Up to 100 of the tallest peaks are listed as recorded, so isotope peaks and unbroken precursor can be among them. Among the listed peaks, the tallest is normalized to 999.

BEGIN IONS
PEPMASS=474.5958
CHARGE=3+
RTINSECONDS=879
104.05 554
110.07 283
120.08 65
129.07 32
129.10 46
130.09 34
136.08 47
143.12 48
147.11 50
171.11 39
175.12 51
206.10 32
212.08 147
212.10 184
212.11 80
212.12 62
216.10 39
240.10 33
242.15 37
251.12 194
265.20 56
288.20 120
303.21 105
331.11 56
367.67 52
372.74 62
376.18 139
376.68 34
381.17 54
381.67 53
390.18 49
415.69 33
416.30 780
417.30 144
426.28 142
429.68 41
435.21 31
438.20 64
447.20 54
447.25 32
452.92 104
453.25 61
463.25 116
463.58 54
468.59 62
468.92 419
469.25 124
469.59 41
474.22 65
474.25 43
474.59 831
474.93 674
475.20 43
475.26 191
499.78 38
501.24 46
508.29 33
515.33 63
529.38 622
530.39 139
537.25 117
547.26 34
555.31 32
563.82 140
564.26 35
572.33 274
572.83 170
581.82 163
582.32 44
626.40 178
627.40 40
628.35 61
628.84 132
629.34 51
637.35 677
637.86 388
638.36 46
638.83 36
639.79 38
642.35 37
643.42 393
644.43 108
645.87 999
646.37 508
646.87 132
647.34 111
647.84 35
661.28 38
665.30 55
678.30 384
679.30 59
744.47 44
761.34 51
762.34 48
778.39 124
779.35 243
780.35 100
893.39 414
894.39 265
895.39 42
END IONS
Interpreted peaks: 104.05 [M immonium] | 120.08 [F immonium] | 129.10 [y1-H2O] | 130.09 [y1-NH3] | 147.11 [y1] | 216.10 [int NT] | 251.12 [a2] | 265.20 [y4^2] | 303.21 [y2] | 372.74 [y6^2] | 381.17 [b6-H2O^2] | 381.67 [b6-NH3^2] | 390.18 [b6^2] | 416.30 [y3] | 417.30 [y3 M+1] | 435.21 [b3] | 438.20 [b7-H2O^2] | 447.20 [b7^2] | 468.59 [precursor-H2O^3] | 468.92 [precursor-NH3^3] | 469.25 [precursor-NH3^3 M+1] | 469.59 [precursor-NH3^3 M+2] | 474.59 [precursor^3] | 474.93 [precursor^3 M+1] | 475.26 [precursor^3 M+2] | 501.24 [int RENT] | 529.38 [y4] | 530.39 [y4 M+1] | 547.26 [int FREN] | 563.82 [y9-NH3^2] | 564.26 [b4] | 572.33 [y9^2] | 572.83 [y9^2 M+1] | 626.40 [y5-NH3] | 627.40 [y5-NH3 M+1] | 637.35 [y10-NH3^2] | 637.86 [y10-NH3^2 M+1] | 638.36 [y10-NH3^2 M+2] | 643.42 [y5] | 644.43 [y5 M+1] | 645.87 [y10^2] | 646.37 [y10^2 M+1] | 646.87 [y10^2 M+2] | 661.28 [b5-NH3] | 678.30 [b5] | 679.30 [b5 M+1] | 744.47 [y6] | 761.34 [b6-H2O] | 762.34 [b6-H2O M+1] | 779.35 [b6] | 780.35 [b6 M+1] | 893.39 [b7] | 894.39 [b7 M+1] | 895.39 [b7 M+2]
Putative IDs:
1) MFRENTNIIRK, very strong, 99%
Monoisotopic mass: 1420.7609 Da; Cleavages seen: 10 of 10; Protein: Zinc finger protein 189 (ZNF189, O75820); Residues: 129-139

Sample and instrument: The specimen is from Homo sapiens. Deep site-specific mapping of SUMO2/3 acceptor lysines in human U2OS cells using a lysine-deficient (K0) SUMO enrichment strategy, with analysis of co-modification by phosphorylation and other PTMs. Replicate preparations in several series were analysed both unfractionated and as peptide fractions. Recorded for this sample: strain: U2OS; material: cells; method: Q Exactive HF; fraction: F6. Digestion was done with trypsin. How were the ions fragmented? By HCD.